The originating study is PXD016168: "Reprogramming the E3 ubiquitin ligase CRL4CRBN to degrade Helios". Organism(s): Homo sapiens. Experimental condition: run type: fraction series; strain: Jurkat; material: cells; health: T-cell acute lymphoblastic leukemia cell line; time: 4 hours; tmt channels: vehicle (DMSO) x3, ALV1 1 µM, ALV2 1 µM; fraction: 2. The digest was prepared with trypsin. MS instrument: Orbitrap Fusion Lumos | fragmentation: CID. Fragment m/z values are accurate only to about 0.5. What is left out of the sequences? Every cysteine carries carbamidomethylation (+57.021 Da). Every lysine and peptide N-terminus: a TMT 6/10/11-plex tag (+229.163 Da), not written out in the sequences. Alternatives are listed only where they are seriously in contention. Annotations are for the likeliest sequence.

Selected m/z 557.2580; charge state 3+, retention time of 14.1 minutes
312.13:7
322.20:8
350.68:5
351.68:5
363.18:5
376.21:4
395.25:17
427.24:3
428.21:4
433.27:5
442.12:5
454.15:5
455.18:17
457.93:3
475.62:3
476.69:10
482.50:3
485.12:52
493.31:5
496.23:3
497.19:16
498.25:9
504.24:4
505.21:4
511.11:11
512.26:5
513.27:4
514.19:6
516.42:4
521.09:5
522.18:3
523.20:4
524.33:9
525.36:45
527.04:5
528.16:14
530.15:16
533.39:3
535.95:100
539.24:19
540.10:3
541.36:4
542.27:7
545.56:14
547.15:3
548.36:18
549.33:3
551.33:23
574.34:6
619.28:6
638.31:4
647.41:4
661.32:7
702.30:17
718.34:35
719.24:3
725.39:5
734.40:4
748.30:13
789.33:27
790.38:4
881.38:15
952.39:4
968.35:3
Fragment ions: 485.12 -> b7++, 718.34 -> b5, 789.33 -> y6, 551.33 -> prec-H2O+++, 702.30 -> y5, 395.25 -> y6++, 881.38 -> b6, 748.30 -> b11++, 476.69 -> y7++, 498.25 -> y3, 661.32 -> b4, 312.13 -> y2, 574.34 -> b3, 952.39 -> y7, 505.21 -> y8++, 790.38 -> y6 M+1, 968.35 -> b7, 719.24 -> b5 M+1
Interpretation: ETNSGYSGM[Oxidation]WHR - high
PTMs: oxidation on M9
Elemental formula: C68[13C]4H105N20[15N]O23S
Calculated mass: 1668.7517 Da
Precursor mass error: +0.3 ppm
Source protein: Exostosin-like 2 (EXTL2, Q9UBQ6)
Residues: 275-286
Protein's organism: Homo sapiens
Order not shown by the fragments: E1-N3, G8-M9